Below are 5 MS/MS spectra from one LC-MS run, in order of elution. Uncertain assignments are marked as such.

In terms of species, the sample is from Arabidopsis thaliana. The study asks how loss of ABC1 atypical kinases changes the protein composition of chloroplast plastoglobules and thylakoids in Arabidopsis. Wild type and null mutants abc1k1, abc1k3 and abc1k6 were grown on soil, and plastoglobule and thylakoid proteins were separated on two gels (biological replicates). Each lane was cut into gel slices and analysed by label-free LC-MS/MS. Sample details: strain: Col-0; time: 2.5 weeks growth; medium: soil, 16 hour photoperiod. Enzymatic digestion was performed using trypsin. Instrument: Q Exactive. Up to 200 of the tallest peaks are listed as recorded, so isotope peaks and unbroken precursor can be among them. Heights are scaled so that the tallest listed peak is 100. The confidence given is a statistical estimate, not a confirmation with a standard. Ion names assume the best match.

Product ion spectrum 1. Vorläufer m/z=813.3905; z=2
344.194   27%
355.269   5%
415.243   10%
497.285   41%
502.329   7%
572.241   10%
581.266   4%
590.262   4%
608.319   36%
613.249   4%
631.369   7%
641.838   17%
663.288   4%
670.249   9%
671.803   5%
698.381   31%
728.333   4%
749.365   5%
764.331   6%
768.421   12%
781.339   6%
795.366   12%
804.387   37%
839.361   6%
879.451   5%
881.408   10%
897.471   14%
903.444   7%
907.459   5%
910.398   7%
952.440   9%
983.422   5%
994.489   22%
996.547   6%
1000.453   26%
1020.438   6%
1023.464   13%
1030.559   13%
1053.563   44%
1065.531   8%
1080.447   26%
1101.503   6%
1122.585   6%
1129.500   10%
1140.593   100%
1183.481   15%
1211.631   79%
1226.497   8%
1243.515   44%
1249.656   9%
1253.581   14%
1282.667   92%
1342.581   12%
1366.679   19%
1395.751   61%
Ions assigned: 497.285 y5; 764.331 y7; 1080.447 y10; 1243.515 y11; 1342.581 y12; 671.803 y12^2; 728.333 y13^2; 1129.500 b10; 1226.497 y11-17; 613.249 y11-18^2; 663.288 y12-17^2; 1101.503 a10; 804.387 p-18^2
Best hit: VALVYGQMNEPPGAR with an aluminium ion in place of three protons (+23.958 Da) (unlocalised) (uncertain)
Measured neutral mass: 1624.766 Da

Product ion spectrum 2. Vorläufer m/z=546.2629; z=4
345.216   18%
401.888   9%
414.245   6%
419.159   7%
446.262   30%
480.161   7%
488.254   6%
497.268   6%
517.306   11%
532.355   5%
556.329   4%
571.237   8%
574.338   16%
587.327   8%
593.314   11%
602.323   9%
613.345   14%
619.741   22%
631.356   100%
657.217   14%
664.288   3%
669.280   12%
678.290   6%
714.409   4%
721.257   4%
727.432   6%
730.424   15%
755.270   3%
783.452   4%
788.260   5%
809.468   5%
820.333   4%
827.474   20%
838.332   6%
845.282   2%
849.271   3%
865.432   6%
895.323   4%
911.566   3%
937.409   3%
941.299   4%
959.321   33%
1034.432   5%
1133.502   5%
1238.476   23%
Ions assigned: 517.306 y5; 574.338 y6; 631.356 y7; 730.424 y8; 827.474 y9; 414.245 y9^2; 419.159 b4; 657.217 b6; 788.260 b7; 845.282 b8; 959.321 b9; 556.329 y6-18; 613.345 y7-18; 809.468 y9-18; 895.323 b9-64; 941.299 b9-18; 1238.476 b12-18
Best hit: GM[Oxidation]DVVDMGNPLSVPVGGATLGR with an aluminium ion in place of three protons (+23.958 Da) (unlocalised) (uncertain)
Measured neutral mass: 2181.022 Da

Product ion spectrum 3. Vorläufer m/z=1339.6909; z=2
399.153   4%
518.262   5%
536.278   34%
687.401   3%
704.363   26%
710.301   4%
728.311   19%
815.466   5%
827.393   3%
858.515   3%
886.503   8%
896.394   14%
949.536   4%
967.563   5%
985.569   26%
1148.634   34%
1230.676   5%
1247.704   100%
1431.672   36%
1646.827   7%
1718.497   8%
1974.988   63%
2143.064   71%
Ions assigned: 536.278 y5; 704.363 y7; 1431.672 y14; 687.401 b7; 815.466 b8; 886.503 b9; 985.569 b10; 1148.634 b11; 1247.704 b12; 1974.988 b19; 518.262 y5-18; 967.563 b10-18; 1230.676 b12-17; 399.153 internal-PADD
Best hit: KGSITSIQAVYVPADDLTDPAPATTF (probable)
Modified residues: none; Measured neutral mass: 2677.367 Da

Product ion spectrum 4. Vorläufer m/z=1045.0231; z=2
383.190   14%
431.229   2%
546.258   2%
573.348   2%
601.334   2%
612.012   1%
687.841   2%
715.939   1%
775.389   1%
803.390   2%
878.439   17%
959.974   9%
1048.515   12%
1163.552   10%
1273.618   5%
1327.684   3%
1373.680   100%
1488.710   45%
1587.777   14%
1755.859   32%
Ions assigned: 1048.515 y9; 1163.552 y10; 1373.680 y12; 1488.710 y13; 1587.777 y14; 1755.859 y16; 878.439 y16^2; 959.974 y17^2; 431.229 b4; 601.334 b6
Best hit: GIYPAVDPLDS[Formyl]TSTMLQPR (outside chance) or GIYPAVDPLDSTS[Formyl]TMLQPR (outside chance) or GIYPAVDPLDSTST[Formyl]MLQPR (outside chance) or GIYPAVDPLDST[Formyl]STMLQPR (outside chance)
The fragments leave the site open.
Measured neutral mass: 2088.032 Da

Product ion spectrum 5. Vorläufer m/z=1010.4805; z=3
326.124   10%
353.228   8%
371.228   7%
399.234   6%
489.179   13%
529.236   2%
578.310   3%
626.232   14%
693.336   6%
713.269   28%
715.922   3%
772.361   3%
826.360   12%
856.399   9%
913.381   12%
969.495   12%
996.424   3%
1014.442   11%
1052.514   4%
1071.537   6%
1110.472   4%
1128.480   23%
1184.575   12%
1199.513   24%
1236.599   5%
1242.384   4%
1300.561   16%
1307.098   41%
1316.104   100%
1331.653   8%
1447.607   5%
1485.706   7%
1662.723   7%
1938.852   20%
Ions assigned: 489.179 y3; 626.232 y4; 713.269 y5; 826.360 y6; 913.381 y7; 1014.442 y8; 1128.480 y9; 1199.513 y10; 1300.561 y11; 1447.607 y12; 1662.723 y15; 1938.852 y17; 1316.104 y23^2; 996.424 y8-18; 1110.472 y9-18; 1307.098 y23-18^2; 1236.599 b11-18; 578.310 internal-PIVMH; 693.336 internal-PIVMHD
Best hit: ELGVPIVMHDYLTGGFTANTSLSHYC[Trioxidation]R (probable)
Modified residues: trioxidation on C26; Measured neutral mass: 3028.420 Da